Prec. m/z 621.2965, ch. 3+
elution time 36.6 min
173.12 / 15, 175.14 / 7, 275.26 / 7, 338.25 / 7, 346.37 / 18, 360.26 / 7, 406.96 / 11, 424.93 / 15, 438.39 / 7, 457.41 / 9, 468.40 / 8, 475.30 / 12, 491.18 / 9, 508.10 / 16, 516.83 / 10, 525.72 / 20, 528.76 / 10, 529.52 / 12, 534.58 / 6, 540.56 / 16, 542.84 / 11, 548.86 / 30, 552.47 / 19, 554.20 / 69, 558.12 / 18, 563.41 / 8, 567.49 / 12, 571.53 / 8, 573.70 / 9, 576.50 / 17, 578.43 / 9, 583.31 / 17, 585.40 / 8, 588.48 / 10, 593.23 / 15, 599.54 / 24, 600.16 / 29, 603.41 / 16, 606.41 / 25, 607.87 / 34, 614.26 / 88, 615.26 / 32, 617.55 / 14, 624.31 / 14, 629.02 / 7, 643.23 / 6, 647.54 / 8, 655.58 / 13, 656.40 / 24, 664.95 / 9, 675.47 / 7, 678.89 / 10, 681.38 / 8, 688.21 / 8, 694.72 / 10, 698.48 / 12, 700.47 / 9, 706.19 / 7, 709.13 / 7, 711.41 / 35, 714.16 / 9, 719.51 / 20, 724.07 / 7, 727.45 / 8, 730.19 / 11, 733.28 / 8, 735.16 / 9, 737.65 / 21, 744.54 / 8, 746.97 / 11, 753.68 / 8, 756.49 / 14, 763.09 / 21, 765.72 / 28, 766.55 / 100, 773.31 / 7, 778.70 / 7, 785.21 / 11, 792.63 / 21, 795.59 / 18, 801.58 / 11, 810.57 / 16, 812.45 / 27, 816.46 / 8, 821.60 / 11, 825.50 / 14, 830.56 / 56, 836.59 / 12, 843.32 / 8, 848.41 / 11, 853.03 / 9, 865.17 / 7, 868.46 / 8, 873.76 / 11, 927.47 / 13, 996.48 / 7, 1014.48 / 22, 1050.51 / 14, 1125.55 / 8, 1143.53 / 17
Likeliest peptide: SLHHMIESDTSGEYKK
Posterior probability: 99%
Modifications: none | Calculated mass: 1860.8676 Da | Precursor error: +0.0 ppm | Cleavages seen: 11 of 15 | Protein match: Annexin (ANXA6, A0A6J0UY67) | Taxon: Pogona vitticeps | Measured neutral mass: 1860.868 Da
Peak labels: y6 711.41; y7 812.45; b5 or y5-H2O 606.41; y9 1014.48; y13(2+) 763.09; b9(2+) 525.72; y10 1143.53; b10(2+) 576.50; a2 173.12; b7(2+) 424.93; y5 624.31; b9 1050.51; y8 927.47; b4 475.30; y4 or b10-H2O(2+) 567.49; b7 848.41; b8(2+) 468.40; y10-H2O 1125.55; y10-H2O(2+) 563.41; y11(2+) 629.02; b6(2+) 360.26; y3 438.39; y9-H2O 996.48; y2 275.26; b3 338.25

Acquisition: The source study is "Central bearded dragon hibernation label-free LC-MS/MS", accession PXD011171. Taxon: Pogona vitticeps. Proteins were cut into peptides with trypsin. The mass spectrometer was Orbitrap Fusion Lumos. Low-resolution MS/MS; allow 0.5 m/z on fragment masses.